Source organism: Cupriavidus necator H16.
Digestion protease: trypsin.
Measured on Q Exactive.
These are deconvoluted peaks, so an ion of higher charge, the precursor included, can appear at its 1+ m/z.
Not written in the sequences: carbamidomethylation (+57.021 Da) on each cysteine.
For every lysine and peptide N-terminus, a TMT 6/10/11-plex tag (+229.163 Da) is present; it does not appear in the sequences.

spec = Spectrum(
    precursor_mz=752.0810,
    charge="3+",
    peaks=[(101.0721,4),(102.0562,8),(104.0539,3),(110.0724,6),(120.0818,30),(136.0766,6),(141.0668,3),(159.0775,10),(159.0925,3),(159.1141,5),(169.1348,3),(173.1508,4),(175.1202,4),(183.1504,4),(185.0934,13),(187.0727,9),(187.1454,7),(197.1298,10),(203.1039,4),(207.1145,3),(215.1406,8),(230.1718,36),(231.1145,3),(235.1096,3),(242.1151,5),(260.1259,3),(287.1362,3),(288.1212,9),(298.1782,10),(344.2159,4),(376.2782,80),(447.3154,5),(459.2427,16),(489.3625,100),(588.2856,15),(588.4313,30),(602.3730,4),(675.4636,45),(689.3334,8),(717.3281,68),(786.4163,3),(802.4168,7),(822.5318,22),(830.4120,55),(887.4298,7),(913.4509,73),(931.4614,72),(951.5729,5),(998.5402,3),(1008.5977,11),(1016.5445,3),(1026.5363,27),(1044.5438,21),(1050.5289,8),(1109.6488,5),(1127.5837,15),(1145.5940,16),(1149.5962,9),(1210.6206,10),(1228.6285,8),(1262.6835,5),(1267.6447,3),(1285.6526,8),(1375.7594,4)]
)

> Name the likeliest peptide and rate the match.
NDEEITLTTGEFSVLK (prob. 99%)

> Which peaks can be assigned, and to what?
immonium E at 102.0562, immonium F at 120.0818, int. TG-H2O at 141.0668, int. TG at 159.0775, int. TT-H2O at 185.0934, int. GE at 187.0727, int. IT-CO at 187.1454, int. IT-H2O at 197.1298, int. TT at 203.1039, int. FS-CO at 207.1145, int. IT at 215.1406, tag ion at 230.1718, int. FS at 235.1096, int. TTG-H2O at 242.1151, int. TTG at 260.1259, int. TGE at 288.1212, b1 at 344.2159, y1 at 376.2782, b2 at 459.2427, y2 at 489.3625, b3 at 588.2856, y3 at 588.4313, y4 at 675.4636, a4 at 689.3334, b4 at 717.3281, a5 at 802.4168, y5 at 822.5318, b5 at 830.4120, b6-H2O at 913.4509, b6 at 931.4614, y6 at 951.5729, y7 at 1008.5977, a7 at 1016.5445, b7-H2O at 1026.5363, b7 at 1044.5438, y8 at 1109.6488, b8-H2O at 1127.5837, b8 at 1145.5940, b9-H2O at 1228.6285, b10-H2O at 1285.6526

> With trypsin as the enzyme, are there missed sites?
Zero missed sites.

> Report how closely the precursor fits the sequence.
Expected m/z 752.0788; deviation +2.9 ppm.

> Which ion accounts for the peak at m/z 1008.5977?
m/z 1008.5977 is due to y7, that is, the last 7 residues (GEFSVLK), charge 1+.